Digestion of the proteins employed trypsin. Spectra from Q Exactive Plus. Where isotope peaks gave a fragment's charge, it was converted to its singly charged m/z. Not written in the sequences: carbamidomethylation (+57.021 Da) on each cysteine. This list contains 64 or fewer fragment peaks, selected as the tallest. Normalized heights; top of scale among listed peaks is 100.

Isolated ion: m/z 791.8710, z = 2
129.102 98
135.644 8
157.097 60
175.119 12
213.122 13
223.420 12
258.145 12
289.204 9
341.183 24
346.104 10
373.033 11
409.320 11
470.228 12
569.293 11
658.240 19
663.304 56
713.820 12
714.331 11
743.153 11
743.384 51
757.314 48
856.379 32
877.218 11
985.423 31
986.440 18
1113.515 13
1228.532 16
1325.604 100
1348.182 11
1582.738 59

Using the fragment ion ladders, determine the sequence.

The precursor at m/z 791.8710, charge 2+, has a neutral mass of 1581.727 Da.

y ladder (C-terminus first), start = water + proton (19.018):
y1 175.119: +156.101 = R
y? 658.240: +483.121 = a stretch that the mass alone does not identify
y? 757.314: +99.074 = V
y? 856.379: +99.065 = V
y? 985.423: +129.044 = E
y? 1113.515: +128.092 = K
y? 1228.532: +115.017 = D
y? 1325.604: +97.072 = P
Final y -> MH+: 257.13 = a gap consistent with A + W, or E + K, or R + T

Starting from a proton (1.007), the b series reads from the N-terminus:
b? 157.097: +156.090 = a gap consistent with R, or G + V
b? 258.145: +101.048 = T
b? 470.228: +212.083 = a gap consistent with D + P

From these steps alone: [156.090 Da]TPDKEVV[483.121 Da]R.

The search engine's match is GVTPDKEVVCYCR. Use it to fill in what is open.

GV accounts for the 156.090 gap (calc. 156.090).
C(+57.02)YC(+57.02) accounts for the 483.121 gap (calc. 483.125).
The peptide's calculated mass is 1581.728 Da.

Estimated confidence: confident, 99%
Assignments:
  1325.60 y10
  129.10 a2
  157.10 b2
  1582.74 prec
  663.30 y10++
  757.31 y5
  856.38 y6
  985.42 y7
  341.18 internal PDK
  658.24 y4
  1228.53 y9
  1113.52 y8
  713.82 y11++
  470.23 b5
  258.15 b3
  175.12 y1
  569.29 internal PDKEV